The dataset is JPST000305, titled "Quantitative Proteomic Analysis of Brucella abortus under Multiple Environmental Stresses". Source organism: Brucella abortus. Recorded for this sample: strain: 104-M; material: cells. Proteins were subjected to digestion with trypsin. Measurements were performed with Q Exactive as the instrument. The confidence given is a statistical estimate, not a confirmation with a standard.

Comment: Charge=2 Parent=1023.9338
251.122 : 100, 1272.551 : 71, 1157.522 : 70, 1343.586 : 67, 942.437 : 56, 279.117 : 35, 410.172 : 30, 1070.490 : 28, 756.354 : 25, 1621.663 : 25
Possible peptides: {"MFFDYADSGAWTESTYR": "very high"}
PTMs: none | Chemical formula: C93H123N21O30S | Calculated monoisotopic mass: 2045.8465 Da | Precursor mass error: +3.2 ppm | Matched intensity: 100% | Bond coverage: 8 of 16 | Protein: LldD, L-lactate dehydrogenase (lldD, Q579D8) | Position in protein: 21-37 | Species: Brucella abortus
Fragment assignments: 756.354 is y6; 942.437 is y7; 1070.490 is y9; 1157.522 is y10; 1272.551 is y11; 1343.586 is y12; 1621.663 is y14; 279.117 is b2; 251.122 is a2; 410.172 is int FFD